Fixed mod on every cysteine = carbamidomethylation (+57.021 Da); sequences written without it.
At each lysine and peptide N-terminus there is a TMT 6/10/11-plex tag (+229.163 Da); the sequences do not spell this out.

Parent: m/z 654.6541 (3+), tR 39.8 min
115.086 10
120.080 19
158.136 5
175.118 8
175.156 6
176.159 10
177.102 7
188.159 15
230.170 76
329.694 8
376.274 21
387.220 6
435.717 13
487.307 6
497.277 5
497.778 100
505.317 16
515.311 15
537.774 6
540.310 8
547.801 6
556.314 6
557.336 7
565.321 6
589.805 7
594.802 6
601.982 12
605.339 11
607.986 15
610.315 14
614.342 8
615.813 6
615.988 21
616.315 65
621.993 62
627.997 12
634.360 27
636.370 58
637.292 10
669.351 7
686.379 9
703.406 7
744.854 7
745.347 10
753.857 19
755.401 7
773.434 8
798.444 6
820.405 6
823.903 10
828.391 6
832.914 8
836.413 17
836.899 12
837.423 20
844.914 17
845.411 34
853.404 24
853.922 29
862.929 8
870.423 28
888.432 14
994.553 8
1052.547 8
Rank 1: GNRES[Phospho]DGFREEK
Certainty: very strong
Lower-ranked matches: -
PTMs: phosphorylation on S5 | Theoretical neutral mass: 1960.9410 Da | Bonds covered: 6 of 11 | Protein: Bcl-2-associated transcription factor 1 (BCLAF1, Q9NYF8) | Protein's organism: Homo sapiens | Measured neutral mass: 1960.940 Da | Order not shown by the fragments: G1-R3, S5-D6, G7-R9
Ion assignments:
- 497.778: y6++
- 230.170: cleaved tag
- 621.993: precursor-H3PO4+++
- 870.423: b6-H3PO4
- 634.360: y3
- 376.274: y1
- 120.080: immonium F
- 505.317: y2
- 435.717: b6-H3PO4++
- 686.379: b4
- 540.310: b3-NH3
- 994.553: y6
- 773.434: y4-NH3
- 589.805: y8-H3PO4++
- 669.351: b4-NH3
- 744.854: b11-H3PO4++
- 557.336: b3
- 755.401: b5-H3PO4
- 387.220: y4-NH3++
- 487.307: y2-H2O
- 615.813: b9-H3PO4++

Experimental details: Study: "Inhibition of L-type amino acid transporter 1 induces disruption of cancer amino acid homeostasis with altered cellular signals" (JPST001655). Species sampled: Homo sapiens. Sample details: material: biliary tract cancer cells; strain: KKU-100; time: 30 min; extract: Fe(III)-IMAC phosphopeptide enrichment. Digestion was done with trypsin. Mass spectrometer: Q Exactive.